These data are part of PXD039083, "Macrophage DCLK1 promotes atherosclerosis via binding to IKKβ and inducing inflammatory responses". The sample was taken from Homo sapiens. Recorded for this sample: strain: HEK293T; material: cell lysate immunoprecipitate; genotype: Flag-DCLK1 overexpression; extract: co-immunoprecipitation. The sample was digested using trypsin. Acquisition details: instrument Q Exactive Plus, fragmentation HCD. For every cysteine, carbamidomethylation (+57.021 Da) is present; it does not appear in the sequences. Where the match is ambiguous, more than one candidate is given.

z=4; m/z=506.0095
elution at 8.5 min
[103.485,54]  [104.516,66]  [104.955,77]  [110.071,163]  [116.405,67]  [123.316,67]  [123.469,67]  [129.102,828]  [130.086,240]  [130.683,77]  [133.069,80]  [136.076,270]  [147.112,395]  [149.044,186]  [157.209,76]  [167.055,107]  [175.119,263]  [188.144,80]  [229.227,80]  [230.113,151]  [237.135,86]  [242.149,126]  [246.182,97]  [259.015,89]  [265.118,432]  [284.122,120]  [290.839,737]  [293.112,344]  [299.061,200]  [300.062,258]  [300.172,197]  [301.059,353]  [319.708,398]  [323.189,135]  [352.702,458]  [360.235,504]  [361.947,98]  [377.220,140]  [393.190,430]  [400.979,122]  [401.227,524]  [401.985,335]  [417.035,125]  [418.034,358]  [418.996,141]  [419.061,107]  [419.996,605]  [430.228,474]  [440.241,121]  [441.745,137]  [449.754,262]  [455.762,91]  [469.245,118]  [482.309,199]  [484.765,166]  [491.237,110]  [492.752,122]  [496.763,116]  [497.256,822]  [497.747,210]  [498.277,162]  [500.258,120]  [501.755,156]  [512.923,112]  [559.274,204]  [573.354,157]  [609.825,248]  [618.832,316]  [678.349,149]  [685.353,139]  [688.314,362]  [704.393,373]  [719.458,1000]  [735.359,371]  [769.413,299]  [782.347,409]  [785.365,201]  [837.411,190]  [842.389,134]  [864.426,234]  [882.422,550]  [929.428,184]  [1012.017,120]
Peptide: RKGPQHPPPPSGPEEPGEK, 0.99
Mods: none | Formula: C88H137N27O28 | Calculated monoisotopic mass: 2020.0126 Da | Share of listed intensity explained: 33% | Cleavages seen: 11 of 18 | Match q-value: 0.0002 | From protein: Protein diaphanous homolog 3 (DIAPH3, Q9NSV4) | Organism: Homo sapiens | Order taken from the database: R1-H6, P16-E18
Peak assignments:
mz,ion
147.112,y1
430.228,y4
559.274,y5
688.314,y6
785.365,y7
393.190,y7 2+
842.389,y8
929.428,y9
704.393,b6
352.702,b6 2+
401.227,b7 2+
449.754,b8 2+
300.172,b8 3+
498.277,b9 2+
618.832,b12 2+
129.102,y1-H2O
130.086,y1-NH3
609.825,b12-H2O 2+
864.426,b17-H2O 2+
501.755,parent-NH3 4+
284.122,internal GPE
110.071,imm(H)